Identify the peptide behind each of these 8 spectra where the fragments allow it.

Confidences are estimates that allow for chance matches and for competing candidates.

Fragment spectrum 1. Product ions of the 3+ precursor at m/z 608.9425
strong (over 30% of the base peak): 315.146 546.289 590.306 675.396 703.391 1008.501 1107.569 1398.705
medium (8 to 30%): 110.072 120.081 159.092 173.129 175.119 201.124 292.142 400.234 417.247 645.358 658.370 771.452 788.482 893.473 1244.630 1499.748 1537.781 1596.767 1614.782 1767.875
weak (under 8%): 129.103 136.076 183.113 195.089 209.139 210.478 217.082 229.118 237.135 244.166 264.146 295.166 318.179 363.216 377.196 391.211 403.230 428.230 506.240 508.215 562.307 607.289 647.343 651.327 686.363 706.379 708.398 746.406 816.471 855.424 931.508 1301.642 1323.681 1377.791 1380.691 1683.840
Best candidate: TGEGDGDDEQIIVDFSK
Estimated confidence: possible, 60%
Also possible: other (possible, 40%)
Measured neutral mass: 1823.806 Da
Annotation: 708.398: y6 | 129.103: y1-H2O | 931.508: y8-H2O | 120.081: imm F

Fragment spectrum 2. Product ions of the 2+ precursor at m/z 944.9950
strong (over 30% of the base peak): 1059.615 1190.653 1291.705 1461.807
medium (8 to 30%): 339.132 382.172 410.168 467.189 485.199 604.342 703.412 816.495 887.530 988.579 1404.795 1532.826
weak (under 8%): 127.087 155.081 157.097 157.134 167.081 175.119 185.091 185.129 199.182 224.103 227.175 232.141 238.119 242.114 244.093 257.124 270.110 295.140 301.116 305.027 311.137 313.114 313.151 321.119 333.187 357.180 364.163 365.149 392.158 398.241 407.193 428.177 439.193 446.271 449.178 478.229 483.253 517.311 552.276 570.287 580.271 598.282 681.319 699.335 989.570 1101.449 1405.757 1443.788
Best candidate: DGPSAGITMATALVSALTGR
Estimated confidence: confident, 99%
Also possible: none
Mods: none | Mass error: +1.6 ppm | Explained intensity: 79% | Measured neutral mass: 1887.975 Da
Annotation: 175.119: y1 | 232.141: y2 | 333.187: y3 | 446.271: y4 | 517.311: y5 | 604.342: y6 | 703.412: y7 | 816.495: y8 | 887.530: y9 | 988.579: y10 | 1059.615: y11 | 1190.653: y12 | 1291.705: y13 | 1404.795: y14 | 1461.807: y15 | 270.110: b3 | 428.177: b5 | 485.199: b6 | 598.282: b7 | 699.335: b8 | 1443.788: y15-H2O | 339.132: b4-H2O | 410.168: b5-H2O | 467.189: b6-H2O | 580.271: b7-H2O | 681.319: b8-H2O | 242.114: a3 | 570.287: a7 | 127.087: int GP-CO | 155.081: int GP | 157.097: int PS-CO | 157.134: int AL-CO | 167.081: int PS-H2O | 185.091: int PS | 185.129: int AL | 313.151: int GPSA

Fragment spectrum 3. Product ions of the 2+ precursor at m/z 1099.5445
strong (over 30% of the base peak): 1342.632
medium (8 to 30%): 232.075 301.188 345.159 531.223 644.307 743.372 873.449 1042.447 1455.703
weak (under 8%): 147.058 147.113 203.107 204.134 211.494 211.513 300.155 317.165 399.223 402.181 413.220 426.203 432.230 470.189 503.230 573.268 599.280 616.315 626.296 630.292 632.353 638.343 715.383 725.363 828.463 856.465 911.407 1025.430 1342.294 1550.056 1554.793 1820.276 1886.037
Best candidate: C[+71.0371]GIGEIVIPENEPGSSIMPGK
Estimated confidence: probable, 90%
Also possible: none
Measured neutral mass: 2197.074 Da
Annotation: 147.113: y1 | 204.134: y2 | 301.188: y3 | 432.230: y4 | 873.449: y9 | 1342.632: y13 | 1455.703: y14 | 1554.793: y15 | 232.075: b2 | 345.159: b3 | 402.181: b4 | 531.223: b5 | 644.307: b6 | 743.372: b7 | 856.465: b8 | 626.296: b6-H2O | 725.363: b7-H2O | 147.058: a1 | 317.165: a3 | 503.230: a5 | 616.315: a6 | 715.383: a7 | 828.463: a8 | 300.155: int IGE | 399.223: int GEIV | 470.189: int PENE | 573.268: int PGSSIM

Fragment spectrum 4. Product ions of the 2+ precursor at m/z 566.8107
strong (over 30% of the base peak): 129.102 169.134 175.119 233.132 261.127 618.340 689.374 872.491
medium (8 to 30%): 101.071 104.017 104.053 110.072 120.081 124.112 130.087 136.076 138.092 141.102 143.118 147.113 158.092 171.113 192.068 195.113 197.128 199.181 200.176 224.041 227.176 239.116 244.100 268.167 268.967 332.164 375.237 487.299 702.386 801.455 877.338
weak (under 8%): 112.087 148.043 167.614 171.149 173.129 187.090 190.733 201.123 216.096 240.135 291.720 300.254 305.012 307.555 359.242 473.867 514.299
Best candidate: M[+15.9949]IAVNNVSLR
Estimated confidence: confident, 99%
Also possible: none
Mods: oxidation on M1 | Mass error: -0.2 ppm | Explained intensity: 42% | Measured neutral mass: 1131.607 Da
Annotation: 175.119: y1 | 375.237: y3 | 702.386: y6 | 801.455: y7 | 872.491: y8 | 261.127: b2 | 332.164: b3 | 158.092: y1-NH3 | 197.128: b2-CH4SO | 268.167: b3-CH4SO | 233.132: a2 | 104.053: imm M | 112.087: imm R-NH3

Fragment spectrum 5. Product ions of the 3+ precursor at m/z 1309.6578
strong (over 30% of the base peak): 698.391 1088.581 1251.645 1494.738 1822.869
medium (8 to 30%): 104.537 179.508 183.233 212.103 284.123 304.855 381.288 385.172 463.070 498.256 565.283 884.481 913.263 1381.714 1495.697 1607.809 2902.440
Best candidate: YTGLEGDVLGIDRFGASAPGETIINEYGFSVPNVVNR
Estimated confidence: possible, 60%
Also possible: other (possible, 40%)
Measured neutral mass: 3925.952 Da
Annotation: 698.391: y6 | 884.481: y8 | 1088.581: y10 | 1251.645: y11 | 1494.738: y13 | 1607.809: y14 | 1822.869: b18 | 212.103: int PN | 284.123: int PGE | 385.172: int PGET | 498.256: int PGETI

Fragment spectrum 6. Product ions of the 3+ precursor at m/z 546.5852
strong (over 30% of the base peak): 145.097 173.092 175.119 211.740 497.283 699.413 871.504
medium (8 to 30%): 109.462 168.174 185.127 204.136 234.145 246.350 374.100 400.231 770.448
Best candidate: TAM[+15.9949]VFGQM[+15.9949]NEPPGAR
Estimated confidence: probable, 90%
Also possible: none
Mods: oxidation on M3 and oxidation on M8 | Mass error: +0.0 ppm | Explained intensity: 56% | Measured neutral mass: 1636.734 Da
Annotation: 175.119: y1 | 400.231: y4 | 497.283: y5 | 173.092: b2 | 145.097: a2

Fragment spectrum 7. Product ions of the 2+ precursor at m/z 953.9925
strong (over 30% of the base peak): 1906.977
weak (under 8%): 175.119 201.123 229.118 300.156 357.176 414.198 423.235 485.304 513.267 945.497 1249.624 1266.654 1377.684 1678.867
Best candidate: VEANVGAPQVAYRETFR
Estimated confidence: probable, 90%
Also possible: none
Mods: none | Mass error: +0.4 ppm | Explained intensity: 97% | Measured neutral mass: 1905.970 Da
Annotation: 175.119: y1 | 423.235: y3 | 1266.654: y10 | 1678.867: y15 | 229.118: b2 | 300.156: b3 | 414.198: b4 | 513.267: b5 | 1249.624: y10-NH3 | 1377.684: y12-NH3 | 201.123: a2 | 1906.977: prec

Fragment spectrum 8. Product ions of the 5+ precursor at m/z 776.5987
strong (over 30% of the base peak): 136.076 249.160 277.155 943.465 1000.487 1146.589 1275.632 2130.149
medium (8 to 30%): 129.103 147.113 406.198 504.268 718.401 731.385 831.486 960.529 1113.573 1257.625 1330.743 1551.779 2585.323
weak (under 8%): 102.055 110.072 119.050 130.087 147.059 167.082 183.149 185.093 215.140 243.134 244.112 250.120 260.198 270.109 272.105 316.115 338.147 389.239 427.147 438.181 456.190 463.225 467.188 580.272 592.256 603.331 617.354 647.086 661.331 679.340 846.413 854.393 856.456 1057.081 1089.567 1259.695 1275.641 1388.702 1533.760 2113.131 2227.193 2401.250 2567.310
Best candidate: EAHELVKPILEAISAKVDGEPC[+71.0371]TTYIGPDGAGHYVK
Estimated confidence: probable, 90%
Also possible: none
Measured neutral mass: 3877.957 Da
Annotation: 147.113: y1 | 603.331: y5 | 731.385: y7 | 846.413: y8 | 943.465: y9 | 1000.487: y10 | 1113.573: y11 | 338.147: b3 | 467.188: b4 | 580.272: b5 | 679.340: b6 | 1259.695: b11 | 1330.743: b12 | 2130.149: b20 | 2227.193: b21 | 2401.250: b22 | 129.103: y1-H2O | 130.087: y1-NH3 | 661.331: b6-H2O | 2113.131: b20-NH3 | 2585.323: b24-H2O | 102.055: a1 | 215.140: int EL-CO | 243.134: int EL | 244.112: int PC[+71.0371]-CO | 249.160: int YI-CO | 270.109: int GPD | 272.105: int PC[+71.0371] | 277.155: int YI | 110.072: imm H | 136.076: imm Y

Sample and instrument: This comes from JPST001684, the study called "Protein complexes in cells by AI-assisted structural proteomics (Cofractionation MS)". This sample is of Bacillus subtilis subsp. subtilis str. 168 origin. Protease: trypsin. For these measurements the instrument was Q Exactive.